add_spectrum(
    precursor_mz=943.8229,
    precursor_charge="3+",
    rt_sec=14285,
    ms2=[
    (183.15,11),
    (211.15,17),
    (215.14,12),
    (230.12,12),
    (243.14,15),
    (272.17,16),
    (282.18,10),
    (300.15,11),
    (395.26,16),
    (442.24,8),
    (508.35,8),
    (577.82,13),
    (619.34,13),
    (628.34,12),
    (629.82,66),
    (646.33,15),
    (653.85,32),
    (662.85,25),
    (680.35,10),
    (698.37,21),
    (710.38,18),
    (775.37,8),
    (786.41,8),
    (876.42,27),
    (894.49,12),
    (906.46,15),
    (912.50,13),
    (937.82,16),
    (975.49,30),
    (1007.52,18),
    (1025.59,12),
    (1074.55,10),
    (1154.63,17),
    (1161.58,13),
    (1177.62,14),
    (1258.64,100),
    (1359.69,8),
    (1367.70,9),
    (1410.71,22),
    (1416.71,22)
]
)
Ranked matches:
1. IPLALDTSTLETSAGTPSVVTEGFAHSK (confidence 95%)
Mods: none
Precursor error: +0.9 ppm
Share of listed intensity explained: 62%
Measured neutral mass: 2828.447 Da
Order not fixed by the main ion series: I1-P2, L3-A4, D6-T9, T12-A14, G23-F24, A25-K28
Labelled peaks: a2 = 183.15; b2 = 211.15; internal PLA = 282.18; internal ALD = 300.15; b4 = 395.26; y4 = 442.24; b5 = 508.35; y12++ = 629.82; y6 = 646.33; y13++ = 680.35; y7 = 775.37; y8 = 876.42; b9-H2O = 894.49; b9 = 912.50; precursor-H2O+++ = 937.82; y9 = 975.49; b10 = 1025.59; y10 = 1074.55; b11 = 1154.63; y11 = 1161.58; y12 = 1258.64; y13 = 1359.69; y14 = 1416.71

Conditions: Sampled organism(s): Homo sapiens. Recorded for this sample: material: primary fallopian tube epithelial cells. The peptides result from digestion with trypsin. Note that fragmentation was by HCD.